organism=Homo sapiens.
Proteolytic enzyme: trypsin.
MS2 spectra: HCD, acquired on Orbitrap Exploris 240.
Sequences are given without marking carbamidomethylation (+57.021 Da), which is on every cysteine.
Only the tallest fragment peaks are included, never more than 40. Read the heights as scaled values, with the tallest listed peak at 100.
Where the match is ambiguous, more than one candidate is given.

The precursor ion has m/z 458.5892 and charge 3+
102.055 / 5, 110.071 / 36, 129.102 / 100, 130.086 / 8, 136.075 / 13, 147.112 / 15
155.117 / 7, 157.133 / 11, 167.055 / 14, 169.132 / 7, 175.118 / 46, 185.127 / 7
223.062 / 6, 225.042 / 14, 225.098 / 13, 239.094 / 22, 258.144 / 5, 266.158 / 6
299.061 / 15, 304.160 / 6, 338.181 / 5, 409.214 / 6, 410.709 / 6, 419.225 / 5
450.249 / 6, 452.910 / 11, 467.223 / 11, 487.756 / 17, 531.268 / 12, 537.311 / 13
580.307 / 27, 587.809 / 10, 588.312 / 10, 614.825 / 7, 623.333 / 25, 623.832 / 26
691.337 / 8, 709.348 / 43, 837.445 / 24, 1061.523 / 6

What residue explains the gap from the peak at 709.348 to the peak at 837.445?
The step is 128.097; lysine (K) has residue mass 128.095 and matches it.

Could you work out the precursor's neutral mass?
1372.746 Da, obtained as 3 × (m/z − 1.00728).

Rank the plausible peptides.
KALSHKELYER
Estimated confidence: very high, 99%
Also possible: n/a

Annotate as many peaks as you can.
y1 175.118
y2 304.160
y3 467.223
y4 580.307
y5 709.348
y6 837.445
y6(2+) 419.225
y7(2+) 487.756
y8 1061.523
y8(2+) 531.268
y9(2+) 587.809
y10(2+) 623.333
b5 537.311
y5-H2O 691.337
y6-NH3(2+) 410.709
y10-NH3(2+) 614.825
parent-NH3(3+) 452.910
internal-AL-CO 157.133
internal-AL 185.127
internal-SH 225.098
internal-KE 258.144
internal-HK 266.158
internal-LSH 338.181
internal-ALSH 409.214
Imm-E 102.055
Imm-H 110.071
Imm-Y 136.075
y9(2+) 13C 588.312
y10(2+) 13C 623.832

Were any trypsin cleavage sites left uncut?
missed=2; after K1 and K6.